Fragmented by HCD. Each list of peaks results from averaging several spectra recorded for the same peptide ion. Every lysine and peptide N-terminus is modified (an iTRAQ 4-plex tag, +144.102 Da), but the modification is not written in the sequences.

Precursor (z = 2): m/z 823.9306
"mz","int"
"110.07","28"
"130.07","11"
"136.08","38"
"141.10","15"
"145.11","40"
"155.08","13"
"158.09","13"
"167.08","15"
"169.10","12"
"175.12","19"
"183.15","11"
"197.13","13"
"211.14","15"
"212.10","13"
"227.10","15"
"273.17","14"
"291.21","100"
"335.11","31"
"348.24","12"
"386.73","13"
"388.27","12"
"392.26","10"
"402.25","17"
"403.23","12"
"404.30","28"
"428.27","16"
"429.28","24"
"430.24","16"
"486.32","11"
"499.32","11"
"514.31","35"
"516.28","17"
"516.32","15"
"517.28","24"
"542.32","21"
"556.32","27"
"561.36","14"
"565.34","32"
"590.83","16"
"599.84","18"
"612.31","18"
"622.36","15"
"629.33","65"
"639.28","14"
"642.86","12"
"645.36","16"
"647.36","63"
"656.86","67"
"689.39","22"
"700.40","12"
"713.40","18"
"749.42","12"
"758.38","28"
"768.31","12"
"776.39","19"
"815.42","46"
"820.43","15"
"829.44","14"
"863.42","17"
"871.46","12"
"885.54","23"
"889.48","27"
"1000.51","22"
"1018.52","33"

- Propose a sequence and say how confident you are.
  QLQDELEMLVER
P(correct): 0.99

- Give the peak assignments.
  175.12 = y1, 403.23 = y3, 516.32 = y4, 647.36 = y5, 776.39 = y6, 889.48 = y7, 1018.52 = y8, 273.17 = b1, 514.31 = b3, 629.33 = b4, 758.38 = b5, 871.46 = b6, 1000.51 = b7, 158.09 = y1-NH3, 612.31 = b4-NH3, 486.32 = a3, 815.42 = prec-NH3++, 145.11 = tag ion

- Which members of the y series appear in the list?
  y1, y3, y4, y5, y6, y7 and y8.